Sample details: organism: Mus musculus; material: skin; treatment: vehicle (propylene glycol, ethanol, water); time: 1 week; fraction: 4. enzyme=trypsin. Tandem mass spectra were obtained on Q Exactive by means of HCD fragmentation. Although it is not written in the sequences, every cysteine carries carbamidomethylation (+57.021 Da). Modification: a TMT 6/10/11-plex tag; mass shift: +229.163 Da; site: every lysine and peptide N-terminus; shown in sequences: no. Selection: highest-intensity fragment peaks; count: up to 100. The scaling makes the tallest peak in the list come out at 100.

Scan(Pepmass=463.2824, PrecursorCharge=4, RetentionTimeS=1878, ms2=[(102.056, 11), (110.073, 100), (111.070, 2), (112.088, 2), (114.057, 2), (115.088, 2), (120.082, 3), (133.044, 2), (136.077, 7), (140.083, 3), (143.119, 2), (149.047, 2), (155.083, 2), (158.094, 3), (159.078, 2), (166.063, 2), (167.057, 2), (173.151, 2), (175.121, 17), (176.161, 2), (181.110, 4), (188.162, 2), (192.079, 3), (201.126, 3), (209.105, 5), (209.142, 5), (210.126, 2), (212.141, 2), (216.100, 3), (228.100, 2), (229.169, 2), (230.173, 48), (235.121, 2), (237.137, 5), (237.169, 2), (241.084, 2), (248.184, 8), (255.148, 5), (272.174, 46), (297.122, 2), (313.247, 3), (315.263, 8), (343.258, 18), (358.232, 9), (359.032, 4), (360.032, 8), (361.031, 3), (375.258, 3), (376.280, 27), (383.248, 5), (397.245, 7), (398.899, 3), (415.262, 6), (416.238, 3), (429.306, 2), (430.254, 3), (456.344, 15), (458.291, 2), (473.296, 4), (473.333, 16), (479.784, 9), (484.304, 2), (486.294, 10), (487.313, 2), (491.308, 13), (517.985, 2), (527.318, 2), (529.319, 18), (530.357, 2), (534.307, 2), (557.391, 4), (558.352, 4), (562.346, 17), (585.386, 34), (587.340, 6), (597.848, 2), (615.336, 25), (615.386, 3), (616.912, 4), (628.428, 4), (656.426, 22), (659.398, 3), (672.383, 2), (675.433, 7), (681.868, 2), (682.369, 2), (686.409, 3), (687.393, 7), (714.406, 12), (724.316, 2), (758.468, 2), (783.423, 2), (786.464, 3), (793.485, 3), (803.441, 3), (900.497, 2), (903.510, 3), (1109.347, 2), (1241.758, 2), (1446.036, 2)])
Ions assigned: 102.06 immonium E, 110.07 immonium H, 112.09 immonium R-NH3, 158.09 y1-NH3, 175.12 y1, 181.11 int. AH-CO, 209.11 int. AH, 209.14 int. HV-CO, 230.17 intact tag, 237.14 int. HV, 255.15 y2-NH3, 272.17 y2, 315.26 a1, 343.26 b1, 397.25 b5²⁺, 398.90 y8³⁺, 415.26 y5²⁺, 429.31 int. AK, 456.34 b2, 479.78 y6²⁺, 487.31 int. KE, 529.32 y7²⁺, 557.39 a3, 558.35 int. EAK, 585.39 b3, 597.85 y8²⁺, 628.43 a4, 656.43 b4, 687.39 int. EAKE, 793.49 b5
Candidate sequences:
- ILEAHVEAKEPR - 99%
Molecular formula: C77[13C]8H142N20[15N]2O23; Monoisotopic mass: 1849.0827 Da; Mass error: +9.6 ppm; Intensity explained: 58%; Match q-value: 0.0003; Neutral mass: 1849.100 Da; Residues the ladder does not order: A8-E10